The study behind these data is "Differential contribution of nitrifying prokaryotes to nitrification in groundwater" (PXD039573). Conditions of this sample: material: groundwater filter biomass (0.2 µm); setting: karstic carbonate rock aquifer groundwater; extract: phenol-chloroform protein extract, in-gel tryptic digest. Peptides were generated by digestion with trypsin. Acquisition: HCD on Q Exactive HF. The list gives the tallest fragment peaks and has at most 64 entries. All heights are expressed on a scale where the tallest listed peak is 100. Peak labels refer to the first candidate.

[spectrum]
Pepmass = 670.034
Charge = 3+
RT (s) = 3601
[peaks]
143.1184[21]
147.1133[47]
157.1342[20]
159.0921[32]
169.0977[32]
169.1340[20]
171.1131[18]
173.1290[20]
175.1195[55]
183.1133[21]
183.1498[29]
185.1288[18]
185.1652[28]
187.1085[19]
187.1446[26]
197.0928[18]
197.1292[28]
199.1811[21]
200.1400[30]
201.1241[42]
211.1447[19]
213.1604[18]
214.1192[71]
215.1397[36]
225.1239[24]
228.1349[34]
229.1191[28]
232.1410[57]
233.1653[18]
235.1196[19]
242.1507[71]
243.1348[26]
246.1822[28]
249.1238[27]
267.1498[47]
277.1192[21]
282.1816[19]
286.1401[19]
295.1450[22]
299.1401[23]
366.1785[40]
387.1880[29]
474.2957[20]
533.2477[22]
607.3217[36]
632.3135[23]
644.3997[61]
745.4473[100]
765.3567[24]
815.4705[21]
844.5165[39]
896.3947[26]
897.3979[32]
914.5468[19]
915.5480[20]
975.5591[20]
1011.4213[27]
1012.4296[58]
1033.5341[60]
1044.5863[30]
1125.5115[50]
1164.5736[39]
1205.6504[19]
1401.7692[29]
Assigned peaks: 147.11 y1, 246.18 y2, 474.30 y4, 644.40 y6, 745.45 y7, 844.52 y8, 975.56 y9, 1205.65 y11, 1401.77 y13, 242.15 b2, 607.32 b5, 1033.53 b9, 1164.57 b10, 225.12 b2-NH3, 286.14 int. GID, 366.18 int. VEH, 387.19 int. TGID
Candidate: LQVEHPVTEMVTGIDLVK
Conf.: confident, 99%
Not ruled out: n/a
Modifications: none
Elemental formula: C89H150N22O28S
Calculated mass: 2007.0711 Da
Matched intensity: 34%
Bonds covered: 10 of 17
Residues whose order the peaks leave open: L1-Q2, V3-H5, P6-V7, T8-E9, G13-I14, D15-L16